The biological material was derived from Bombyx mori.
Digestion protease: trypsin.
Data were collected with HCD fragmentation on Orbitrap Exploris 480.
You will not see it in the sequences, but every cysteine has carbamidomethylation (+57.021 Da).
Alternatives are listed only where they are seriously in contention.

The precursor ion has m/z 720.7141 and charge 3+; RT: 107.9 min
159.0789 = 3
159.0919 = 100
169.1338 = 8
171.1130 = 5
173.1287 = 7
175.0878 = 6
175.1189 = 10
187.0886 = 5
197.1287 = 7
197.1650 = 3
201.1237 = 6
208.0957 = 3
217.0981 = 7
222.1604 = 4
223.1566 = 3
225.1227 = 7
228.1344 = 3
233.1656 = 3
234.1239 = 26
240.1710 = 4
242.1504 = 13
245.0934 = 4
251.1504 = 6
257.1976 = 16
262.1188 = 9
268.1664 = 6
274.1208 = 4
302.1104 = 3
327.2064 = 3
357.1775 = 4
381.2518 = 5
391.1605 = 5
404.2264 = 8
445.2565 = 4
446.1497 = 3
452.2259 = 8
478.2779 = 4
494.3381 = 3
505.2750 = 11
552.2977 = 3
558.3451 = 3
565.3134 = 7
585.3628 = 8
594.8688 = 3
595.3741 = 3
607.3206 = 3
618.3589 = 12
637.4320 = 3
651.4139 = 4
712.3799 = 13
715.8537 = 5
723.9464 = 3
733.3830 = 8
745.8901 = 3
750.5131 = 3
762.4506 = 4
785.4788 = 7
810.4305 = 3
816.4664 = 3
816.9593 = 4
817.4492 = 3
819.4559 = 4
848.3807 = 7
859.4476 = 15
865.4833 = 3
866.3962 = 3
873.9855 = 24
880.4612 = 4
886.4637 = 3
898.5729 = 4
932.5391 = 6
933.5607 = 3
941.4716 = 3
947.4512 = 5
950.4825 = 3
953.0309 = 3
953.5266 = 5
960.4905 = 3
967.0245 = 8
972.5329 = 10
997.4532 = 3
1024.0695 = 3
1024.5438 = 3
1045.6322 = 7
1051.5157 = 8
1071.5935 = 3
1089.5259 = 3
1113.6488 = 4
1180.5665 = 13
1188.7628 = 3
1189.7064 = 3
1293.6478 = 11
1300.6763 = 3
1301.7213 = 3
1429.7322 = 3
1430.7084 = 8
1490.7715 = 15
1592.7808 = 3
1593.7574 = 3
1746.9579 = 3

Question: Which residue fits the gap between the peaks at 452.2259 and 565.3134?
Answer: They sit 113.0875 apart, and that matches leucine or isoleucine (L/I) (residue mass 113.0841).

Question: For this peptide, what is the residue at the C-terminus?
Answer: The residue is arginine (R).

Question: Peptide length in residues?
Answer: Residue count: 17.

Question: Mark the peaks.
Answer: 175.1189: y1, 452.2259: y3, 565.3134: y4, 712.3799: y5, 859.4476: y6, 972.5329: y7, 1071.5935: y8, 1300.6763: y10, 1592.7808: y12, 242.1504: b2, 1089.5259: b9, 225.1227: b2-17

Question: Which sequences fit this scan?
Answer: LQPTKYENDVLFFIYNR (confidence 90%)

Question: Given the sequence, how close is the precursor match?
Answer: The calculated m/z comes out at 720.7090, for an error of +7.1 ppm.

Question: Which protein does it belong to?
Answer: Low molecular mass lipoprotein PBMHPC-21 (P09337), residues 207 to 223 (shared; other genes: 1).

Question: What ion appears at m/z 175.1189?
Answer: m/z 175.1189 is y1: the last residue (R), charge 1+.

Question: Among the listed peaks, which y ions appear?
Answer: y1, y3, y4, y5, y6, y7, y8, y10 and y12.